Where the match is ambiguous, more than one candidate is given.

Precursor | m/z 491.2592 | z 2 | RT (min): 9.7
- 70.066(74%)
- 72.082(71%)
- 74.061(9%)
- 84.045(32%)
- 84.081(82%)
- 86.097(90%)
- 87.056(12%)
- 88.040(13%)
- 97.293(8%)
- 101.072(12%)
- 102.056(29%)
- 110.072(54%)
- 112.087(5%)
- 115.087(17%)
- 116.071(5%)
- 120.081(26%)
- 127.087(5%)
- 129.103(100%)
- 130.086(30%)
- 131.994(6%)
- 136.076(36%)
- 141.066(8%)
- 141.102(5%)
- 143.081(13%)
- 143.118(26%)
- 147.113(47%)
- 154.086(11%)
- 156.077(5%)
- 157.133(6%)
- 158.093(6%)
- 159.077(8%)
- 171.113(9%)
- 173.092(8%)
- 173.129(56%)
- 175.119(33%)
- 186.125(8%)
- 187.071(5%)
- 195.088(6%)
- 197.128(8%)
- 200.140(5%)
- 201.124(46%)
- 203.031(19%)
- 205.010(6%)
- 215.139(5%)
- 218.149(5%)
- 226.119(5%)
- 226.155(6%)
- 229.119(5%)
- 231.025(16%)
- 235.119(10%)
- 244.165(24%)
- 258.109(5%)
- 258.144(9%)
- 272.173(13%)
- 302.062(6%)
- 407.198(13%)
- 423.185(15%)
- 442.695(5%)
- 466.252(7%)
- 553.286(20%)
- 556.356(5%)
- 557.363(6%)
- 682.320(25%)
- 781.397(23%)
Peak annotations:
- y1 +R, 175.119
- y2 +P, 272.173
- y4 +GH, 466.252
- y5 +S, 553.286
- y7 +VE, 781.397
- b2 +SL, 201.124
- y1-17, 158.093
- a2, 173.129
- internal GH, 195.088
- internal VE, 229.119
- internal HP, 235.119
- imm(P), 70.066
- imm(V), 72.082
- imm(E-18), 84.045
- imm(L/I), 86.097
- imm(E), 102.056
- imm(H), 110.072
- imm(R-17), 112.087
Possible peptides:
1. SLVESGHPR - 85%
Modifications: none; Calculated mass: 980.5039 Da; Precursor mass error: -0.1 ppm; Cleavages seen: 5 of 8; Protein match: Spectrin beta chain, erythrocytic (SPTB, P11277); Protein positions: 913-921; Observed mass: 980.504 Da; Cleavage: one end was not made by the enzyme

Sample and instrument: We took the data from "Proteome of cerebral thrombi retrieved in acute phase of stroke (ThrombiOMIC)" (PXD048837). The sample derives from Homo sapiens. Sample conditions: material: cerebral thrombus; clinical group: acute ischemic stroke with large vessel occlusion; treatment: mechanical thrombectomy; extract: gel portion 130-40 kDa, in-gel tryptic digest. The peptides result from digestion with trypsin. Fragmentation by HCD; spectra measured on Q Exactive.